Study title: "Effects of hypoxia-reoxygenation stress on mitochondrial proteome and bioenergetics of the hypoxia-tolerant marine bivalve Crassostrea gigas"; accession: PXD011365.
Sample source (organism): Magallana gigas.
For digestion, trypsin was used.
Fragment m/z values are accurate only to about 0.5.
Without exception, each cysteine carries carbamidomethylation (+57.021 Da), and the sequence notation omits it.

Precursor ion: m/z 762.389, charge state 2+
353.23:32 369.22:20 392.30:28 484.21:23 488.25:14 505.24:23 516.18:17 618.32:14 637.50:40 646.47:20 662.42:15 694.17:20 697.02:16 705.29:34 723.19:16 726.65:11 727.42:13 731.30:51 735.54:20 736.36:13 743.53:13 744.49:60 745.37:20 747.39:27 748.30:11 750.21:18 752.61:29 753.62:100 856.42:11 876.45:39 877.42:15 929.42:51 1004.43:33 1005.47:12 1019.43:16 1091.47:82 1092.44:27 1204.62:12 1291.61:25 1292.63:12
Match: MTSLSQEEIISGTK
Match probability: 90%
Competing matches: none in contention
Modified residues: none | Molecular formula: C63H110N16O25S | Share of listed intensity explained: 50% | Cleavages seen: 10 of 13 | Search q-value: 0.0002 | Neutral mass: 1522.763 Da | Residues whose order the peaks leave open: S11-K14
Annotation: 392.30 [y4]; 505.24 [y5]; 618.32 [y6]; 747.39 [y7]; 876.45 [y8]; 1004.43 [y9]; 1091.47 [y10]; 1204.62 [y11]; 1291.61 [y12]; 646.47 [y12(2+)]; 697.02 [y13(2+)]; 1019.43 [b9]; 488.25 [y5-NH3]; 753.62 [parent-H2O(2+)]; 748.30 [y7 iso1]; 877.42 [y8 iso1]; 1005.47 [y9 iso1]; 1092.44 [y10 iso1]; 1292.63 [y12 iso1]